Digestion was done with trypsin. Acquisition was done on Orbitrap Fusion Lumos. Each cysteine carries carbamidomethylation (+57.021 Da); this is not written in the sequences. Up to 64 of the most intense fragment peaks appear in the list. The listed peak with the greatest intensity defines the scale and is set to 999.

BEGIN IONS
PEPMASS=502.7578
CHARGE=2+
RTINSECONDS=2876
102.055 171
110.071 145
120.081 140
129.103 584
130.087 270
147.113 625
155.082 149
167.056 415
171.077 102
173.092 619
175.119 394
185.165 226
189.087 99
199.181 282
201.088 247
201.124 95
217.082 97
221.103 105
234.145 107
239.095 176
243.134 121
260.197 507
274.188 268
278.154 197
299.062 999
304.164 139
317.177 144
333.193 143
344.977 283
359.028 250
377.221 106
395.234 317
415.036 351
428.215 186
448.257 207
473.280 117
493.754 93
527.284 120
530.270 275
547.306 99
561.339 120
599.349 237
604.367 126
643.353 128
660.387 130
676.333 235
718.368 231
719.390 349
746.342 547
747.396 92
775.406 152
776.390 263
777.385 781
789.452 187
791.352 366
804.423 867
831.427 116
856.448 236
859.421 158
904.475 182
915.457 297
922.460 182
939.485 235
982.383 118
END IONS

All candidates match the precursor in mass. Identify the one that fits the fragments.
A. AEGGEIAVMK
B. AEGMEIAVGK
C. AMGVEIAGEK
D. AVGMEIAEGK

A fits best.

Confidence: firm, 99%
Fragment annotation:
147.11	y1
278.15	y2
377.22	y3
448.26	y4
561.34	y5
747.40	y7
804.42	y8
201.09	b2
129.10	y1-H2O
130.09	y1-NH3
915.46	y9-H2O
173.09	a2
493.75	precursor-H2O^2
102.06	E immonium